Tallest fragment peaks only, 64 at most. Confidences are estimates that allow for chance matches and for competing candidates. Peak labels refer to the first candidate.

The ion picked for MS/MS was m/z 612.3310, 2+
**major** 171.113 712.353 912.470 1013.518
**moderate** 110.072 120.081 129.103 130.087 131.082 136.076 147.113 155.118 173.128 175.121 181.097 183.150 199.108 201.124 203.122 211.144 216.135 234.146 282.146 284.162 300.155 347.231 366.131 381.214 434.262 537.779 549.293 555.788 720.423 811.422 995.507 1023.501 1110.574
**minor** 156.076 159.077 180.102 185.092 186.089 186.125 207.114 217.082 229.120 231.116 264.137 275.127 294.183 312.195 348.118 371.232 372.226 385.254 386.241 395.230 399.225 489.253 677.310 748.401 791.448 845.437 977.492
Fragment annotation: y1-H2O 129.103, y1-NH3 130.087, Y immonium 136.076, y1 147.113, PT-CO internal 171.113, TV-CO internal 173.128, PT-H2O internal 181.097, a2 183.150, PT internal 199.108, TV internal 201.124, b2 211.144, y2-H2O 216.135, y2 234.146, PTT-H2O internal 282.146, b3-H2O 294.183, PTT internal 300.155, b3 312.195, y3 347.231, YDS-H2O internal 348.118, YDS internal 366.131, b4-H2O 395.230, PTTV internal 399.225, y4 434.262, y5 549.293, y10 2+ 555.788, y6 712.353, y7 811.422, y8 912.470, y9-H2O 995.507, y9 1013.518, y10 1110.574
Possible sequences:
* LPTTVYDSLSK, secure, 99%
Modified residues: none
Molecular formula: C55H90N12O19
Bond coverage: 10 of 10
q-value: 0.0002
From protein: Peptidase A1 domain-containing protein (CFC21_089015, A0A9R1ILT9)
Taxon: Triticum aestivum
Measured neutral mass: 1222.647 Da
Residues the ladder does not order: none

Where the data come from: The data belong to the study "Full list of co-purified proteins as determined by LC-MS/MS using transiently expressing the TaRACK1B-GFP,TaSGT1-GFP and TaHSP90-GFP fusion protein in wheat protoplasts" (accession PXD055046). The sample was obtained from Triticum aestivum. Conditions of this sample: material: protoplasts; genotype: transient expression of TaSGT1-GFP; treatment: bait TaSGT1-GFP; time: 16 h after transfection; extract: immunoprecipitation eluate. Protease: trypsin. Fragmentation technique: HCD.